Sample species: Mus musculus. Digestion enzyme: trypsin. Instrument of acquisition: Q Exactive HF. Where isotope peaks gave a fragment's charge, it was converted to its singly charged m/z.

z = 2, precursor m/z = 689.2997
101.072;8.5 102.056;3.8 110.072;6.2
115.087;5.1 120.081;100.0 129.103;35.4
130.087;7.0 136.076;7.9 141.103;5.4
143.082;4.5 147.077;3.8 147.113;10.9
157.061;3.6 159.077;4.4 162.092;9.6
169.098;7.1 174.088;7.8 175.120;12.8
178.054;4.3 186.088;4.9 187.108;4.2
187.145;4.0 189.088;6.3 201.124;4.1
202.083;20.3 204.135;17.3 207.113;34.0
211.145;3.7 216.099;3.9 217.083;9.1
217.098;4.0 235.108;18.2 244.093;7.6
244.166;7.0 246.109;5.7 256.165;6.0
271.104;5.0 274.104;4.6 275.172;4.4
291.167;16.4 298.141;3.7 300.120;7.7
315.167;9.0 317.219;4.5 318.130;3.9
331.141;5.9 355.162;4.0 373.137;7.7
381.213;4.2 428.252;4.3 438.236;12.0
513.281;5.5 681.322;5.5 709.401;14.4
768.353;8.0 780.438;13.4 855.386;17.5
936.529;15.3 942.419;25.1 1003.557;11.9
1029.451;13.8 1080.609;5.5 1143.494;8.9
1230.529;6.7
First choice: FSNSSSSNEFSK[+57.0215]
Match confidence: 40%
Alternative assignments: FSNSSSSNE[+57.0215]FSK [15%]; none of these [45%]
Same sequence; the site is what is uncertain.
Measured neutral mass: 1376.585 Da
Labelled peaks (first sequence):
102.056 → Imm-E
120.081 → Imm-F
174.088 → int(SN-CO)
187.108 → y1-NH3
202.083 → int(SN)
204.135 → y1
207.113 → a2
216.099 → int(NE-CO)
217.098 → b2-H2O
235.108 → b2
244.093 → int(NE)
291.167 → y2
331.141 → b3-H2O
438.236 → y3
681.322 → y5
768.353 → y6
855.386 → y7
942.419 → y8
1029.451 → y9
1143.494 → y10
1230.529 → y11